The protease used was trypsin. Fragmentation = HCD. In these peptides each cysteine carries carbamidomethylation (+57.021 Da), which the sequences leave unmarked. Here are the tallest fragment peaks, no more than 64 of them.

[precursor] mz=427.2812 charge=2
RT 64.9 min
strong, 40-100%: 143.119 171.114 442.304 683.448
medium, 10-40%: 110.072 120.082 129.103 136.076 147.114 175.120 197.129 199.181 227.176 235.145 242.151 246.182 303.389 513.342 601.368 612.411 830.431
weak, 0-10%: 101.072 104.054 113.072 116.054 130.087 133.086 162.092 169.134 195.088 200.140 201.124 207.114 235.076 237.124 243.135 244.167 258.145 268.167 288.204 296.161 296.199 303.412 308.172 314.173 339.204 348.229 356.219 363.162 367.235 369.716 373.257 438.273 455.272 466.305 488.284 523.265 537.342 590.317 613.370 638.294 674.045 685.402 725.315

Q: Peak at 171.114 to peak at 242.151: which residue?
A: The gap equals 71.037 and corresponds to alanine (A), which has a residue mass of 71.037.

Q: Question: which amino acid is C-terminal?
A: K, that is, lysine.

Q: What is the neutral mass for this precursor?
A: M = (m/z − 1.00728) × 2 = 852.548 Da.

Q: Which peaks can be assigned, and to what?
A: 147.114 y1 +K, 246.182 y2 +V, 442.304 y4 +PV, 513.342 y5 +A, 612.411 y6 +V, 683.448 y7 +A, 171.114 b2 +AV, 242.151 b3 +A, 129.103 y1-H2O, 130.087 y1-NH3, 143.119 a2, 169.134 int PV-CO, 197.129 int PV, 268.167 int VAP, 296.199 int PVV, 339.204 int AVAP, 367.235 int VAPV

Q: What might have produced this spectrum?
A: AVAVAPVVK (0.99)

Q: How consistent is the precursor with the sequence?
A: The calculated m/z comes out at 427.2789, for an error of +5.3 ppm.

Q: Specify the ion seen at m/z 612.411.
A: The ion y6 gives the peak at m/z 612.411; it corresponds to the last 6 residues (VAPVVK), charge 1+.

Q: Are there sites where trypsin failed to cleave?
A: No.